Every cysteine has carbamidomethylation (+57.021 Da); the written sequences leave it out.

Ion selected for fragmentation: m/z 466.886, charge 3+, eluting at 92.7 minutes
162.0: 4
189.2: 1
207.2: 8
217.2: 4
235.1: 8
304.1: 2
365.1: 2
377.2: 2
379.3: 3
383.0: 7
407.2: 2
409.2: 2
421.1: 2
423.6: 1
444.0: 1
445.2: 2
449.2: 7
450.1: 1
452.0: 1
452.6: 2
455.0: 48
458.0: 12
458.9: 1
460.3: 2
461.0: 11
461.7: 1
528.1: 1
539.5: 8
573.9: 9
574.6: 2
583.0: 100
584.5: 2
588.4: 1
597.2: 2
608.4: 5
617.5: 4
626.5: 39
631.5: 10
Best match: FSSYWMHWVR
Conf.: secure
Modified residues: none | Molecular formula: C68H87N17O14S | Matched intensity: 63% | Cleavages seen: 4 of 9 | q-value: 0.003 | Source protein: Immunoglobulin heavy variable 3-74 (IGHV3-74, A0A0B4J1X5) | Neutral mass: 1397.636 Da | Cleavage: one end was not made by the enzyme | Residues the ladder does not order: W5-R10
Ion assignments: 207.2 = a2 | 217.2 = b2-H2O | 235.1 = b2 | 304.1 = b3-H2O | 458.0 = y6(2+) | 461.0 = prec-H2O(3+) | 539.5 = y7(2+) | 573.9 = y8-H2O(2+) | 583.0 = y8(2+) | 626.5 = y9(2+)

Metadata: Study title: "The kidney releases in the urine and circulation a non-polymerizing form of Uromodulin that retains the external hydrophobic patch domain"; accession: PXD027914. Sample organism: Homo sapiens. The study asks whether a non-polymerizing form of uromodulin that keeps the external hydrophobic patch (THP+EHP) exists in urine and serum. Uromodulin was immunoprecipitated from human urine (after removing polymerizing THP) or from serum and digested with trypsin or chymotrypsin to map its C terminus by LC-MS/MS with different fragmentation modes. Conditions of this sample: method: Orbitrap Fusion Lumos, trypsin digest, CID. Enzyme: trypsin. Ions fragmented via CID. Fragment m/z values are accurate only to about 0.5.